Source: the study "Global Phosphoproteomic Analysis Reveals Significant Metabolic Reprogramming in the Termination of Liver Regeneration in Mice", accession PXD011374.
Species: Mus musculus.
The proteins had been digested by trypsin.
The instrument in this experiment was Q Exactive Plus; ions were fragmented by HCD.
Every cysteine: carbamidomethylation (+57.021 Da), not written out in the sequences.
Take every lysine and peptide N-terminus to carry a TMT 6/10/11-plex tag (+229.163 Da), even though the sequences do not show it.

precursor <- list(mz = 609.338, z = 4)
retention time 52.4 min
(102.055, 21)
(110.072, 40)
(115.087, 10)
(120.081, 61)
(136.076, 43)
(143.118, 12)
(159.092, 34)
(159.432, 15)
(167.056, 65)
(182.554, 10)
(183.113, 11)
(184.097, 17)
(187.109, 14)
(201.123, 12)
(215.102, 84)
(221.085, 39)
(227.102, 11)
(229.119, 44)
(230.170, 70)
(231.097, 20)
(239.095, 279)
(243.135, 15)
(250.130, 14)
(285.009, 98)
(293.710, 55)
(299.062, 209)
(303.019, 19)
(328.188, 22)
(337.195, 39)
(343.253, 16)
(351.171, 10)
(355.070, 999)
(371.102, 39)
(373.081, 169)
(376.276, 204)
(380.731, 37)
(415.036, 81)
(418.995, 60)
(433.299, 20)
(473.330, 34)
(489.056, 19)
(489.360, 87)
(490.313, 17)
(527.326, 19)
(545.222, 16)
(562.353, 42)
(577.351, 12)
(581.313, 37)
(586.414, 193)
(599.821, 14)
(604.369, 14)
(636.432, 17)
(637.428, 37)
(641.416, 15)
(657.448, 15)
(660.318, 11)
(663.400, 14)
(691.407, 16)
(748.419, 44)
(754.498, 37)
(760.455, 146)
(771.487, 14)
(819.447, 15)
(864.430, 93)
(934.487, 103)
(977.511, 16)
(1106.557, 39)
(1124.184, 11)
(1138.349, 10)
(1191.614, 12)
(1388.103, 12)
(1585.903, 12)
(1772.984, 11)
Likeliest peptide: IFNSGADLSGITEENAPLK
Reliability: 0.99
Other candidates: none in contention
Modifications: only the fixed ones | Molecular formula: C102[13C]8H178N24[15N]2O35 | Theoretical neutral mass: 2433.3157 Da | Explained intensity: 23% | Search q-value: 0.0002 | Protein match: Alpha-1-antitrypsin 1-5 (Serpina1e, Q00898) | Location: 329-347 | Species: Mus musculus | Precursor neutral mass: 2433.323 Da | Order not fixed by the main ion series: L8-G10, I11-E14
Ion assignments: 102.055 -> Imm-E | 120.081 -> Imm-F | 230.170 -> intact tag | 293.710 -> y3++ | 343.253 -> b1 | 376.276 -> y1 | 489.360 -> y2 | 490.313 -> b2 | 586.414 -> y3 | 604.369 -> b3 | 657.448 -> y4 | 663.400 -> a4 | 691.407 -> b4 | 748.419 -> b5 | 771.487 -> y5 | 819.447 -> b6 | 934.487 -> b7 | 1191.614 -> b10